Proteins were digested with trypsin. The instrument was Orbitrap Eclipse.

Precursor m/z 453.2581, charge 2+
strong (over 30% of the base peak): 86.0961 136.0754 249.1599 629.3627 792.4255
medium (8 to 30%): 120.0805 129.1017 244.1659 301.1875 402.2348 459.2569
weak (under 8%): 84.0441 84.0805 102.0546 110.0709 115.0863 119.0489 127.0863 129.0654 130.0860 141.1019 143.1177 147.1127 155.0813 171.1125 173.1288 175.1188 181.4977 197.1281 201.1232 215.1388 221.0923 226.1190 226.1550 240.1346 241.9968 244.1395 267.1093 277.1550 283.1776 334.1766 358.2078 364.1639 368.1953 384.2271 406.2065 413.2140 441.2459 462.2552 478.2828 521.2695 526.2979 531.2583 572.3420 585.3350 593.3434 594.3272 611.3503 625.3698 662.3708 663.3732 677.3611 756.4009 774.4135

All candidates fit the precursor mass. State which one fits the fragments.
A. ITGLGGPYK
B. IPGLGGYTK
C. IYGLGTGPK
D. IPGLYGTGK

Answer: C

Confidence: high, 99%
Peaks accounted for:
- Imm-K-NH3, 84.0805
- Imm-L/I, 86.0961
- int GP-CO, 127.0863
- y1-H2O, 129.1017
- y1-NH3, 130.0860
- Imm-Y, 136.0754
- int GL-CO, 143.1177
- y1, 147.1127
- int GP, 155.0813
- int GL, 171.1125
- int YG, 221.0923
- y2-H2O, 226.1550
- y2, 244.1659
- a2, 249.1599
- b2, 277.1550
- y3-H2O, 283.1776
- y3, 301.1875
- b3, 334.1766
- y4-H2O, 384.2271
- y4, 402.2348
- y5-H2O, 441.2459
- y5, 459.2569
- y6, 572.3420
- y7-H2O, 611.3503
- y7, 629.3627
- y8-H2O, 774.4135
- y8, 792.4255